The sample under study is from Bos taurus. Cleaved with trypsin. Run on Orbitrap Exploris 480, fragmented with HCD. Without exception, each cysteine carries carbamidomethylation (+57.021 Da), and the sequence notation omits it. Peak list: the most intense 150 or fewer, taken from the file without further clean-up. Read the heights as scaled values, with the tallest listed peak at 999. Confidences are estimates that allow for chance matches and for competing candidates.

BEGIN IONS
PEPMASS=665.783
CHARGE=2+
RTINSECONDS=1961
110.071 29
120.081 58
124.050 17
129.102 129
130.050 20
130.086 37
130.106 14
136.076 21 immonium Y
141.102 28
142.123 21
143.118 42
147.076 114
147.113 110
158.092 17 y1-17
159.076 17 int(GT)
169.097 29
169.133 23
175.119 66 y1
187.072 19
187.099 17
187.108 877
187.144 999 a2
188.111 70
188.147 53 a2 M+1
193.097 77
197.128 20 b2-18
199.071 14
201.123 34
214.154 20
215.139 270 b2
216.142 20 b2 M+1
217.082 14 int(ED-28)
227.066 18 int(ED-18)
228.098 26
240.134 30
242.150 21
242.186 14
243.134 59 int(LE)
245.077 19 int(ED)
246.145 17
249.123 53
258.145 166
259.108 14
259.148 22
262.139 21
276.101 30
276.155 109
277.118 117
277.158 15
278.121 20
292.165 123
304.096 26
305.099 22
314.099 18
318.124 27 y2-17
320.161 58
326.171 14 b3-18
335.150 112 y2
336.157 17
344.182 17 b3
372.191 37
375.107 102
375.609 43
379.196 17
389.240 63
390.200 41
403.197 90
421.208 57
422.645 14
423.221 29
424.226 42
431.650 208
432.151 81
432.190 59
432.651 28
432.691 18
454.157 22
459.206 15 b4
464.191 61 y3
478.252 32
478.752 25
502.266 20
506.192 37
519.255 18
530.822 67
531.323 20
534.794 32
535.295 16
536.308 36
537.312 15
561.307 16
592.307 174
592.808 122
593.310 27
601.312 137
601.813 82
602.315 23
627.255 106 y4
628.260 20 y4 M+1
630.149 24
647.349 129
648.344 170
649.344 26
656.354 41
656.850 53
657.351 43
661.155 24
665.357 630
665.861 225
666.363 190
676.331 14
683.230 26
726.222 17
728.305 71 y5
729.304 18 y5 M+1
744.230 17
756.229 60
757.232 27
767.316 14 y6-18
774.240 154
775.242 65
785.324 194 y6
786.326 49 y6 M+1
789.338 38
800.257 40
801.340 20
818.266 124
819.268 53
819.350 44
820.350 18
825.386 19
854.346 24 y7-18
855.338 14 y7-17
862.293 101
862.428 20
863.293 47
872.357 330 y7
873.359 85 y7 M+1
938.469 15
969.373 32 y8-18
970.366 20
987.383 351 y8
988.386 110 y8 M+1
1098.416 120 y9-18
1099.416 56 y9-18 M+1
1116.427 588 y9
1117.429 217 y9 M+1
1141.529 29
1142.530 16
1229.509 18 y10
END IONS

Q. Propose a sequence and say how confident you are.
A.
* TLEDSGTYECR (confident)

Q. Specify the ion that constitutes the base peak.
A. The peak at m/z 187.144 belongs to a2, i.e. the first 2 residues (TL), charge 1+, minus CO.